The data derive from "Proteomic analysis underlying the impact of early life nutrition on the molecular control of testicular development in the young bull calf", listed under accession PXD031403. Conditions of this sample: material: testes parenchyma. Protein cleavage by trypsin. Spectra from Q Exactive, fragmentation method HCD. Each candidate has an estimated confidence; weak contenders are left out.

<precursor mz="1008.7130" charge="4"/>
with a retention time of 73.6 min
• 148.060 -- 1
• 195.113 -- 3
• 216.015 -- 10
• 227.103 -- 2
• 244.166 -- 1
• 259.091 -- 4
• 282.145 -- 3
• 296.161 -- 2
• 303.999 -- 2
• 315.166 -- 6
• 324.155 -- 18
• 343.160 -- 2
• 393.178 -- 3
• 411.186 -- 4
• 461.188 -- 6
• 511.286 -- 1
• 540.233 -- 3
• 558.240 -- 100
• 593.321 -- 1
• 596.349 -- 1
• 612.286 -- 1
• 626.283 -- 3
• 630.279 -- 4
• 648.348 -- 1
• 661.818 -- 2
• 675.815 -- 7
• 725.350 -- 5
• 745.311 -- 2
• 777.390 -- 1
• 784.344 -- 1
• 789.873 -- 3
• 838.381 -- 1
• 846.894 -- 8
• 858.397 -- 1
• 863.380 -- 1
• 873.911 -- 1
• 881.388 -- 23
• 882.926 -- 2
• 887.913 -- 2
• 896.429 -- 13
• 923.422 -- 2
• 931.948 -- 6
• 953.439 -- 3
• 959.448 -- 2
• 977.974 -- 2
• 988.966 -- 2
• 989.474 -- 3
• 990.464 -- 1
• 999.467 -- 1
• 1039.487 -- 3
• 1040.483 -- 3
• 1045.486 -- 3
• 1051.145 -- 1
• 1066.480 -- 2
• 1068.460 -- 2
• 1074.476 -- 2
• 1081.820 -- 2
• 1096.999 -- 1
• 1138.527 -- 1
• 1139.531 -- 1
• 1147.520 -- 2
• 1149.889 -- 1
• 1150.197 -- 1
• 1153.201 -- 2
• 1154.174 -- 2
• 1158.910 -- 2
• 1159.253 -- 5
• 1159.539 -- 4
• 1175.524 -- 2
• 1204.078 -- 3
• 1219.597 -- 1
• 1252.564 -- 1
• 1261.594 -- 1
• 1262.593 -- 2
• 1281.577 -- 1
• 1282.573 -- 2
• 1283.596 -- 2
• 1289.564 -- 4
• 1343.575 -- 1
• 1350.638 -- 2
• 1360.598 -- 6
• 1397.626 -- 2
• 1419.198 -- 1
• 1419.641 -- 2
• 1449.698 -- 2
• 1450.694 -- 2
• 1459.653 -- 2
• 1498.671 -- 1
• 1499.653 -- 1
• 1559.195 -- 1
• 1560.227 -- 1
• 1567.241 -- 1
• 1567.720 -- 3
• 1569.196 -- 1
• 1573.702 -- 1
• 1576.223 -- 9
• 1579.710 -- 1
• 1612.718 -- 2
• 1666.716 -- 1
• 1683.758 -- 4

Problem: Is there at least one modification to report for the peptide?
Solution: Yes, this peptide has carbamidomethylation on C8.

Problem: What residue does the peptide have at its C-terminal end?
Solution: E = glutamate.

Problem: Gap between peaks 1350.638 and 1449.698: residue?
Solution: The spacing comes out at 99.060. That corresponds to valine (V), residue mass 99.068.

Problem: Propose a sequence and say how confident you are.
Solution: KADPVHEC[Carbamidomethyl]QWVVENVANTDTLDTQREDPPEPPSEE
Estimated confidence: very strong

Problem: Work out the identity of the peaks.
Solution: y_1+ at 148.060; y_4+ at 461.188; y_5+ at 558.240; y_7+ at 784.344; y_8+ at 881.388; b_3+ at 315.166; b_5+ at 511.286; b_6+ at 648.348; b_7+ at 777.390; b_10++ at 626.283; b_11+ at 1350.638; b_11++ at 675.815; b_12+ at 1449.698; b_12++ at 725.350; b_13++ at 789.873; b_14++ at 846.894; b_15++ at 896.429; b_16++ at 931.948; b_17++ at 988.966; b_18++ at 1039.487; b_19++ at 1096.999; b_20++ at 1147.520; b_21++ at 1204.078; b_22++ at 1261.594; b_27++ at 1576.223; b_27+++ at 1051.145; y_2-H2O+ at 259.091; y_5-H2O+ at 540.233; y_8-H2O+ at 863.380; y_29-H2O++ at 1683.758; b_14-NH3++ at 838.381; b_15-NH3++ at 887.913; b_16-NH3++ at 923.422; b_20-H2O++ at 1138.527; b_27-NH3++ at 1567.720; internal PP at 195.113; internal PE at 227.103; internal PPS at 282.145; internal PPE at 324.155; internal VEN at 343.160; internal EPPS at 411.186; b_17++ isotope at 989.474; b_12+ isotope at 1450.694

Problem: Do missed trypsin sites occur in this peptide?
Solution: The number of missed sites is 2: after K1 and R25.

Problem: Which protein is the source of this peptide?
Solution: Niban apoptosis regulator 1 (NIBAN1, F1N2F1), residues 1004 to 1038.

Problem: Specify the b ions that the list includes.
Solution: b3, b5, b6, b7, b10, b11, b12, b13, b14, b15, b16, b17, b18, b19, b20, b21, b22 and b27.

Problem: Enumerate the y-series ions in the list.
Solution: y1, y4, y5, y7 and y8.